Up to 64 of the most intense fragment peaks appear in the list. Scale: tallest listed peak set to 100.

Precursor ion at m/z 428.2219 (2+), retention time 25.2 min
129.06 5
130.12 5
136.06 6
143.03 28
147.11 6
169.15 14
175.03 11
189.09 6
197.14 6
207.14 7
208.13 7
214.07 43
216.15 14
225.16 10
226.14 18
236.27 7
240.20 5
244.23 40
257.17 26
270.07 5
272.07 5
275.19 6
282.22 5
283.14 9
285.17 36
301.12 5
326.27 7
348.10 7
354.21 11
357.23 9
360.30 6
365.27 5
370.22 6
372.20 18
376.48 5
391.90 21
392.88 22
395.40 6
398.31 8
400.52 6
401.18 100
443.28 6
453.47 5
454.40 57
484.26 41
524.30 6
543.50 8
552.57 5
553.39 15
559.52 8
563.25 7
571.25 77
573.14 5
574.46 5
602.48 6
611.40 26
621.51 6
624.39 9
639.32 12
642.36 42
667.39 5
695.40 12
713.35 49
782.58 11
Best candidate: AAAASASHGI
Est. probability: 99%
Not ruled out: nothing close
Modified residues: none
Calculated monoisotopic mass: 854.4246 Da
Precursor mass error: +5.4 ppm
Bond coverage: 8 of 9
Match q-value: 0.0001
Peak annotations:
mz,ion
189.09,y2+
326.27,y3+
484.26,y5+
571.25,y6+
642.36,y7+
713.35,y8+
357.23,y8++
392.88,y9++
143.03,b2+
214.07,b3+
285.17,b4+
372.20,b5+
443.28,b6+
667.39,b8+
624.39,y7-H2O+
695.40,y8-H2O+
354.21,b5-H2O+
257.17,a4+
639.32,a8+

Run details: The sample was prepared from Leishmania donovani. Deep proteome profiling of Leishmania donovani HU3 promastigotes used for proteogenomic re-annotation of the genome, including new protein-coding genes, N-terminal extensions and post-translational modifications. A single cultured sample was digested by different procedures (S-Trap or in-gel, trypsin or chymotrypsin) and analysed by LC-MS/MS; there are no experimental groups. Sample conditions: strain: HU3; material: promastigote cells; time: mid-logarithmic growth phase; medium: RPMI with 10% fetal bovine serum and hemin. The protease here was trypsin. Data were collected on LTQ Orbitrap Velos. Low-resolution MS/MS; allow 0.5 m/z on fragment masses.